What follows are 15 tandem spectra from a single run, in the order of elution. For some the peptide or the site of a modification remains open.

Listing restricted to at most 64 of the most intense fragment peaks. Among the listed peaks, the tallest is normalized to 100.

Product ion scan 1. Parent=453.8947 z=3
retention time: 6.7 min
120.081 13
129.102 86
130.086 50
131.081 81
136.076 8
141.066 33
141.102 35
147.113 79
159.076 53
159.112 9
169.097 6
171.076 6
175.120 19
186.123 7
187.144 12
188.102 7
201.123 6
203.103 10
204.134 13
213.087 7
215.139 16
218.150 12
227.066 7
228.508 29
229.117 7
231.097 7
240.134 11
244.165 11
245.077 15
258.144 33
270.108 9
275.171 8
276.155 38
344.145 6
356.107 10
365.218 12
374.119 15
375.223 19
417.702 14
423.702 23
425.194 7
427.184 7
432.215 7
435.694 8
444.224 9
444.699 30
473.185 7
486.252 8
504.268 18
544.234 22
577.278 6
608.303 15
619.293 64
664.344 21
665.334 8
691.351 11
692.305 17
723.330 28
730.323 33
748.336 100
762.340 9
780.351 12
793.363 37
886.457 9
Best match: VSSAEGAAK(+57.02)EEPK
Reliability: 0.20
Alternative assignments: VSSAEGAAKEE(+57.02)PK (0.10); VSSAEGAAKE(+57.02)EPK (0.10)
Peak annotations (first sequence):
| m/z | ion |
|---|---|
| 147.113 | y1+ +K |
| 244.165 | y2+ +P |
| 886.457 | y8+ |
| 129.102 | y1-H2O+ |
| 130.086 | y1-NH3+ |
| 169.097 | b2-H2O+ |
| 159.112 | a2+ |

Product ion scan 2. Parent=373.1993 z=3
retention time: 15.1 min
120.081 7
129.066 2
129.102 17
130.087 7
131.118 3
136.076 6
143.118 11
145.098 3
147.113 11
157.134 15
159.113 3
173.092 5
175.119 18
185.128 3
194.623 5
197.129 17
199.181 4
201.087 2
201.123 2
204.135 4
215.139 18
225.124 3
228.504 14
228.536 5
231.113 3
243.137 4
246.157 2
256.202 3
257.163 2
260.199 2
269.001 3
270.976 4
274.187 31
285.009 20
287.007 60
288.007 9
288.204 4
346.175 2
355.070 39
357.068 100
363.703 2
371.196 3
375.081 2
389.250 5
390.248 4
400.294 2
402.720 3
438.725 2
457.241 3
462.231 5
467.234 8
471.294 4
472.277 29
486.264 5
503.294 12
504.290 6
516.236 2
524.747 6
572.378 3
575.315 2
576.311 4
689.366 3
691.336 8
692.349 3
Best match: LEALDAN(+0.98)SRK
Reliability: 0.25
Peak annotations:
| m/z | ion |
|---|---|
| 147.113 | y1+ +K |
| 390.248 | y3+ +SR |
| 576.311 | y5+ +AN(+0.98) |
| 691.336 | y6+ +D |
| 346.175 | y6++ |
| 402.720 | y7++ +L |
| 243.137 | b2+ +LE |
| 129.102 | y1-H2O+ |
| 130.087 | y1-NH3+ |
| 225.124 | b2-H2O+ |
| 215.139 | a2+ |

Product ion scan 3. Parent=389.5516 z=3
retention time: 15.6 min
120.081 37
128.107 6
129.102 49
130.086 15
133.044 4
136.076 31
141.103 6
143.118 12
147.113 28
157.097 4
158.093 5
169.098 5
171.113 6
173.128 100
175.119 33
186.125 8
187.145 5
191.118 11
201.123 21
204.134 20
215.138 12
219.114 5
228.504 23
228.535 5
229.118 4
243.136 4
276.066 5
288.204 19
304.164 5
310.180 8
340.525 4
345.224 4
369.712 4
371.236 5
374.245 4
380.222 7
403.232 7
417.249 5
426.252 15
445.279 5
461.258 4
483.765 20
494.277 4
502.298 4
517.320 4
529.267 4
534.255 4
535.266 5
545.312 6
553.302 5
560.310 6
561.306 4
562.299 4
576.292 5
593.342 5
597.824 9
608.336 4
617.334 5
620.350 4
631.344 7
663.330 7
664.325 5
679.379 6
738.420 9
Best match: SIDLK(+57.02)DKYK
Reliability: 0.70
Peak annotations:
| m/z | ion |
|---|---|
| 147.113 | y1+ +K |
| 310.180 | y2+ +Y |
| 553.302 | y4+ +DK |
| 738.420 | y5+ +K(+57.02) |
| 369.712 | y5++ |
| 426.252 | y6++ +L |
| 483.765 | y7++ +D |
| 201.123 | b2+ +SI |
| 129.102 | y1-H2O+ |
| 130.086 | y1-NH3+ |
| 417.249 | y6-H2O++ |
| 173.128 | a2+ |
| 136.076 | Imm-Y |

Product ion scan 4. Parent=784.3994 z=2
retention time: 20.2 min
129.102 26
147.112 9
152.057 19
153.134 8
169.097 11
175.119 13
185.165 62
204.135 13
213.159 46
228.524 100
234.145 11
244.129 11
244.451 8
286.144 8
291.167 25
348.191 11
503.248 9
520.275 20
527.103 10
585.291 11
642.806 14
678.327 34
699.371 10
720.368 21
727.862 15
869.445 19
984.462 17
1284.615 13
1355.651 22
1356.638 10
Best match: IVADK(+57.02)DYSVTANSK
Reliability: 0.70
Peak annotations:
| m/z | ion |
|---|---|
| 147.112 | y1+ +K |
| 234.145 | y2+ +S |
| 348.191 | y3+ +N |
| 520.275 | y5+ +TA |
| 869.445 | y8+ +YSV |
| 984.462 | y9+ +D |
| 585.291 | y10++ +K(+57.02) |
| 1284.615 | y11+ +D |
| 642.806 | y11++ |
| 1355.651 | y12+ +A |
| 678.327 | y12++ |
| 727.862 | y13++ +V |
| 213.159 | b2+ +IV |
| 699.371 | b6+ |
| 129.102 | y1-H2O+ |
| 503.248 | y5-NH3+ |
| 185.165 | a2+ |

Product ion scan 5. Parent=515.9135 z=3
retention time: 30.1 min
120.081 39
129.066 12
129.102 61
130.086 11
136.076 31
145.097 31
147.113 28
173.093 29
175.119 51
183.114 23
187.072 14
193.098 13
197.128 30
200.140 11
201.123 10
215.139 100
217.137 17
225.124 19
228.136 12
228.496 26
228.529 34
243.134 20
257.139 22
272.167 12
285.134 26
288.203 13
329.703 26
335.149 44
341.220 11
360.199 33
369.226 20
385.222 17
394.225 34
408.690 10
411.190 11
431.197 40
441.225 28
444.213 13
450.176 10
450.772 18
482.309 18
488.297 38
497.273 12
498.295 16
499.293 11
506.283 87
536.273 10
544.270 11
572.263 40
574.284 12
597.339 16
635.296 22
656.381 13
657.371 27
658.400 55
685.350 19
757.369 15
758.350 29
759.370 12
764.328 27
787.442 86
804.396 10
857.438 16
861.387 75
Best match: HFVGMLPEK(+57.02)DC(+57.02)R
Reliability: 0.70
Peak annotations:
| m/z | ion |
|---|---|
| 175.119 | y1+ +R |
| 335.149 | y2+ +C(+57.02) |
| 450.176 | y3+ +D |
| 635.296 | y4+ +K(+57.02) |
| 764.328 | y5+ +E |
| 861.387 | y6+ +P |
| 431.197 | y6++ |
| 285.134 | b2+ +HF |
| 441.225 | b4+ +VG |
| 572.263 | b5+ +M |
| 685.350 | b6+ +L |
| 257.139 | a2+ |
| 544.270 | a5+ |
| 120.081 | Imm-F |

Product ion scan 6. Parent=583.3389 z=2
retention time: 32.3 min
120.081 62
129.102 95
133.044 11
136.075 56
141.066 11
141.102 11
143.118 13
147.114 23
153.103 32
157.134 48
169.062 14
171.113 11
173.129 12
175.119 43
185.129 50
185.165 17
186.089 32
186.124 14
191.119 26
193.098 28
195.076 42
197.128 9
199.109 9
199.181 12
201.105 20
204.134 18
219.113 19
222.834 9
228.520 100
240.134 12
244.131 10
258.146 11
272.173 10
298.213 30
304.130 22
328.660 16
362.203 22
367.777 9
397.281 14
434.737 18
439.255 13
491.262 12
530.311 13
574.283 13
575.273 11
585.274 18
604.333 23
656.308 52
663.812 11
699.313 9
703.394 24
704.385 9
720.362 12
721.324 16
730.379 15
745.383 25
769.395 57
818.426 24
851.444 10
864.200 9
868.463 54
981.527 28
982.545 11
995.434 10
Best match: ALIVLAH(+57.02)SER
Reliability: 0.45
Alternative assignments: ALIVLAHSE(+57.02)R (0.25)
Peak annotations (first sequence):
| m/z | ion |
|---|---|
| 175.119 | y1+ +R |
| 585.274 | y4+ +H(+57.02)SE |
| 656.308 | y5+ +A |
| 328.660 | y5++ |
| 769.395 | y6+ +L |
| 868.463 | y7+ +V |
| 434.737 | y7++ |
| 185.129 | b2+ +AL |
| 298.213 | b3+ +I |
| 397.281 | b4+ +V |
| 851.444 | y7-NH3+ |
| 157.134 | a2+ |

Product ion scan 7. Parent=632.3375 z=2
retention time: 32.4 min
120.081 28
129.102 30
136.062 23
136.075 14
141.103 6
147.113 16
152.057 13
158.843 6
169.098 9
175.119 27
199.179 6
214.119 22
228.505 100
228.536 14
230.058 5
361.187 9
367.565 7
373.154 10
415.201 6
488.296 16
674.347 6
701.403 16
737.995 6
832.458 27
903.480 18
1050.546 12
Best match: VNFAMNVGK(+57.02)AR
Reliability: 0.70
Peak annotations:
| m/z | ion |
|---|---|
| 175.119 | y1+ +R |
| 488.296 | y4+ +GK(+57.02)A |
| 701.403 | y6+ +NV |
| 832.458 | y7+ +M |
| 903.480 | y8+ +A |
| 1050.546 | y9+ +F |
| 214.119 | b2+ +VN |
| 361.187 | b3+ +F |
| 415.201 | b4-NH3+ |
| 120.081 | Imm-F |

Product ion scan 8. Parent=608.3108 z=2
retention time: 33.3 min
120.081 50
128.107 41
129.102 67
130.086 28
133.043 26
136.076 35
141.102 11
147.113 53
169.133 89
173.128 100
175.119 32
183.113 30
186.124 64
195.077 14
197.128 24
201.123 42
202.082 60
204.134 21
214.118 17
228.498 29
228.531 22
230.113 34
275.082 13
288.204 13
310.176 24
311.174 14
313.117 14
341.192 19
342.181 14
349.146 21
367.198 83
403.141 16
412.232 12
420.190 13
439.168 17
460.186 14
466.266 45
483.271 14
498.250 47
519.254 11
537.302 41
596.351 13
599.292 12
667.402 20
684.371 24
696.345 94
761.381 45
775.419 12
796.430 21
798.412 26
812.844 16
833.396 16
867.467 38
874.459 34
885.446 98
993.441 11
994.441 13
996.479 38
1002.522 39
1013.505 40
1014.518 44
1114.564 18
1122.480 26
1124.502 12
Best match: SNFAEALAAH(+57.02)K
Reliability: 0.75
Peak annotations:
| m/z | ion |
|---|---|
| 147.113 | y1+ +K |
| 341.192 | y2+ +H(+57.02) |
| 412.232 | y3+ +A |
| 483.271 | y4+ +A |
| 596.351 | y5+ +L |
| 667.402 | y6+ +A |
| 796.430 | y7+ +E |
| 867.467 | y8+ +A |
| 1014.518 | y9+ +F |
| 202.082 | b2+ +SN |
| 349.146 | b3+ +F |
| 420.190 | b4+ +A |
| 129.102 | y1-H2O+ |
| 130.086 | y1-NH3+ |
| 599.292 | precursor-H2O++ |
| 120.081 | Imm-F |

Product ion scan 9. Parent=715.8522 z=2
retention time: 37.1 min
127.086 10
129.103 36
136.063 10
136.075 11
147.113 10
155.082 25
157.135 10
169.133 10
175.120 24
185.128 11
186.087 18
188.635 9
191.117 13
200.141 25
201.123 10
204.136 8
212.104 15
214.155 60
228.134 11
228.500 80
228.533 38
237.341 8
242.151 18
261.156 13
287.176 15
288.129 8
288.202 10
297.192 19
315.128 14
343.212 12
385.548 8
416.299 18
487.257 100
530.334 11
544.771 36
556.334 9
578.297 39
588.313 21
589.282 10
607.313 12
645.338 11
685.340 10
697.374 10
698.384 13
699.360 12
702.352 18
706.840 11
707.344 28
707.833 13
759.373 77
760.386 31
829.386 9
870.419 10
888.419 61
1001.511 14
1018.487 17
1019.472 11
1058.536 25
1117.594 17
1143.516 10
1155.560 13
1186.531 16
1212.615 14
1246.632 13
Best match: AFGPGLQ(+0.98)GGSAGSPAR
Reliability: 0.99
Elemental formula: C61H95N19O21; Precursor error: -3.6 ppm; Intensity explained: 38%; Backbone bonds with an ion: 11 of 15; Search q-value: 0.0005
Peak annotations:
| m/z | ion |
|---|---|
| 175.120 | y1+ +R |
| 343.212 | y3+ +PA |
| 487.257 | y5+ +GS |
| 645.338 | y7+ +SA |
| 702.352 | y8+ +G |
| 759.373 | y9+ +G |
| 888.419 | y10+ +Q(+0.98) |
| 1001.511 | y11+ +L |
| 1058.536 | y12+ +G |
| 1155.560 | y13+ +P |
| 578.297 | y13++ |
| 1212.615 | y14+ +G |
| 685.340 | y8-NH3+ |
| 870.419 | y10-H2O+ |
| 191.117 | a2+ |
| 706.840 | precursor-H2O++ |
| 707.344 | precursor-NH3++ |
| 212.104 | int. GPG |

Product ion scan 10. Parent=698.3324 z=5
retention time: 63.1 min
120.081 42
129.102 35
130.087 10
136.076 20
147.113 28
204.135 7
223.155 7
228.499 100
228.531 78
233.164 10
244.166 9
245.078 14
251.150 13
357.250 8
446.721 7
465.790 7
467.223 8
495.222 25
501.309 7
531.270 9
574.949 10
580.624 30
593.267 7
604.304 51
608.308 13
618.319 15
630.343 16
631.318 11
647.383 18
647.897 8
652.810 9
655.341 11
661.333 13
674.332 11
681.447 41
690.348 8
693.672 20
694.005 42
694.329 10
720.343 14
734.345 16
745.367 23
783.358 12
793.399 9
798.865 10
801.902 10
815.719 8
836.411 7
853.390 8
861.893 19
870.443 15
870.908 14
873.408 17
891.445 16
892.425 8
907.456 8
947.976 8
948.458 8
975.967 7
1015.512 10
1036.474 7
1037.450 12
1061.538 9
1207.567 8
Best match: HISEGC(+57.02)VFIYC(+57.02)QVGEKPYWKDPNN(+0.98)DFRK
Reliability: 0.15
Alternative assignments: HISEGC(+57.02)VFIYC(+57.02)QVGEKPYWKDPN(+0.98)NDFRK (0.15)
Peak annotations (first sequence):
| m/z | ion |
|---|---|
| 147.113 | y1+ +K |
| 891.445 | y7+ |
| 947.976 | y15++ |
| 1061.538 | y17++ +QV |
| 815.719 | y19+++ +YC(+57.02) |
| 251.150 | b2+ +HI |
| 467.223 | b4+ +SE |
| 783.358 | b7+ +GC(+57.02)V |
| 129.102 | y1-H2O+ |
| 130.087 | y1-NH3+ |
| 873.408 | y7-H2O+ |
| 495.222 | y8-NH3++ |
| 223.155 | a2+ |
| 120.081 | Imm-F |
| 136.076 | Imm-Y |

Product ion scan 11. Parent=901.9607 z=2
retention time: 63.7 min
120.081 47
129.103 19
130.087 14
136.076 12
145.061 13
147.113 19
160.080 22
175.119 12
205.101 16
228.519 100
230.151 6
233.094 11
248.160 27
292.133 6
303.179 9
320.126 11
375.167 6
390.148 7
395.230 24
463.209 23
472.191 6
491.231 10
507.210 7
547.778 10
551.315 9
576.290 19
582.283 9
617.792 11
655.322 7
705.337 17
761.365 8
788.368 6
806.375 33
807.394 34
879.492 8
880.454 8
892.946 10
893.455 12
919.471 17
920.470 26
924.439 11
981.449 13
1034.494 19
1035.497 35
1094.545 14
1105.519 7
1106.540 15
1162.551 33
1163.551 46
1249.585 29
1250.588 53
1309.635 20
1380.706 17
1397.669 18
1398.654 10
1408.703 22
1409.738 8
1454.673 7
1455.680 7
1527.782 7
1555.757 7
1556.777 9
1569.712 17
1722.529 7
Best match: no confident match

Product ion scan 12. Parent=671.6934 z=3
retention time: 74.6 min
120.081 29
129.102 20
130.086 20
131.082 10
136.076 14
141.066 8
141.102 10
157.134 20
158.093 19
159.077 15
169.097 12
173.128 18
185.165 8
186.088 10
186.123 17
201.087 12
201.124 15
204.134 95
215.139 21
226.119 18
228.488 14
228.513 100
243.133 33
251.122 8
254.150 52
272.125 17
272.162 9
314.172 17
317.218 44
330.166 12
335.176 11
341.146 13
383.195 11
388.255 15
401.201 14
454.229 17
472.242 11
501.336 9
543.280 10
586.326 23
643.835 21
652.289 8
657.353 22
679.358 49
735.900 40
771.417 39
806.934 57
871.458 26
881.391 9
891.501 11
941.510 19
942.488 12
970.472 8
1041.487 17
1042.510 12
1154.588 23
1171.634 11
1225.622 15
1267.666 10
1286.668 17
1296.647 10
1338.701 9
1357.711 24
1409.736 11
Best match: none found

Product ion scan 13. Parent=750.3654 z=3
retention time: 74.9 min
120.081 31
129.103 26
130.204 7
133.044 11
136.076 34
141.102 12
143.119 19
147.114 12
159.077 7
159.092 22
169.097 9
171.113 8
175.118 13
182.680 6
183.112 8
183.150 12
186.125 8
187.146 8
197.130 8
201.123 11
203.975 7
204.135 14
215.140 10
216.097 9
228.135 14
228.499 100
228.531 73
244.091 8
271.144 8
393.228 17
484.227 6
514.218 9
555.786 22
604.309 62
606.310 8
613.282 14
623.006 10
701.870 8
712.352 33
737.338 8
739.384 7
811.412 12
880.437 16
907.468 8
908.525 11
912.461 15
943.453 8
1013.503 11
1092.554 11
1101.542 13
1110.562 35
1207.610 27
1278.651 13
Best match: VPADTEVVC(+57.02)APPTAYID(+57.02)FAR
Reliability: 0.70
Peak annotations:
| m/z | ion |
|---|---|
| 175.118 | y1+ +R |
| 393.228 | y3+ +FA |
| 912.461 | y7+ |
| 1013.503 | y8+ +T |
| 1110.562 | y9+ +P |
| 555.786 | y9++ |
| 1207.610 | y10+ +P |
| 604.309 | y10++ |
| 1278.651 | y11+ +A |
| 197.130 | b2+ +VP |
| 613.282 | b6+ |
| 712.352 | b7+ +V |
| 811.412 | b8+ +V |
| 1092.554 | y9-H2O+ |
| 514.218 | int. PADTE |
| 120.081 | Imm-F |
| 133.044 | Imm-C(cam) |
| 136.076 | Imm-Y |

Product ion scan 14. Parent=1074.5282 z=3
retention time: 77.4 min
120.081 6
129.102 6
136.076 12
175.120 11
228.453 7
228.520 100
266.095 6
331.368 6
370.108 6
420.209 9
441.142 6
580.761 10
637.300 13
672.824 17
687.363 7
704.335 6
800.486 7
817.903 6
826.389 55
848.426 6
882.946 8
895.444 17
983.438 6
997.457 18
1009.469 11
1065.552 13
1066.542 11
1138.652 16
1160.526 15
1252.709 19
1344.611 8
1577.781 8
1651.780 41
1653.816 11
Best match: SPEEGAETPVYLALLPPDAEGPHGQFVSE(+57.02)K
Reliability: 0.25
Peak annotations:
| m/z | ion |
|---|---|
| 420.209 | y3+ +SE(+57.02)K |
| 1651.780 | y15+ |
| 826.389 | y15++ |
| 882.946 | y16++ +L |
| 997.457 | b10+ |
| 1160.526 | b11+ +Y |
| 1344.611 | b13+ +LA |
| 129.102 | y1-H2O+ |
| 120.081 | Imm-F |
| 136.076 | Imm-Y |

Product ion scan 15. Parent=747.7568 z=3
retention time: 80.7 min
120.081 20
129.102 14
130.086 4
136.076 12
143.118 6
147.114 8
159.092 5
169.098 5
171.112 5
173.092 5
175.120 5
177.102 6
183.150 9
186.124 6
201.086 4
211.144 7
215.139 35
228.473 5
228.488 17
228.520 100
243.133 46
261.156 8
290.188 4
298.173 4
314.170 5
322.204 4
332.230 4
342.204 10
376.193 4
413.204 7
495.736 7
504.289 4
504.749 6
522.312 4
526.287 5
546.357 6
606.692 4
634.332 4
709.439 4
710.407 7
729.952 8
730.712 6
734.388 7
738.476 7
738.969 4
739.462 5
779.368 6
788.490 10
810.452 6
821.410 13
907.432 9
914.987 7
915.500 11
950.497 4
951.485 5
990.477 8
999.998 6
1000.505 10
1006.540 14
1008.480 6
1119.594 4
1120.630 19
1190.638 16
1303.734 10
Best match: LEVAPISDIIAIK(+57.02)SPDTFVR
Reliability: 0.90
Elemental formula: C102H169N25O31; Precursor error: +3.1 ppm; Intensity explained: 33%; Backbone bonds with an ion: 11 of 19; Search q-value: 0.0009
Peak annotations:
| m/z | ion |
|---|---|
| 175.120 | y1+ +R |
| 522.312 | y4+ +TFV |
| 734.388 | y6+ +PD |
| 821.410 | y7+ +S |
| 1006.540 | y8+ +K(+57.02) |
| 1119.594 | y9+ +I |
| 1190.638 | y10+ +A |
| 1303.734 | y11+ +I |
| 243.133 | b2+ +LE |
| 342.204 | b3+ +V |
| 710.407 | b7+ |
| 504.289 | y4-H2O+ |
| 215.139 | a2+ |
| 413.204 | int. PISD |
| 526.287 | int. PISDI |
| 120.081 | Imm-F |

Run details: The sample derives from Homo sapiens. The study asks which proteome changes make Peroxiredoxin 6 (PRDX6) knockdown A549 lung cancer cells more sensitive to ionizing-radiation-induced cell death. Cells were given PRDX6 knockdown, 4 Gy ionizing radiation, or both, and profiled by global proteomics. Proteolysis was carried out with trypsin. For these measurements the instrument was Orbitrap Exploris 480 and fragmentation was done by HCD.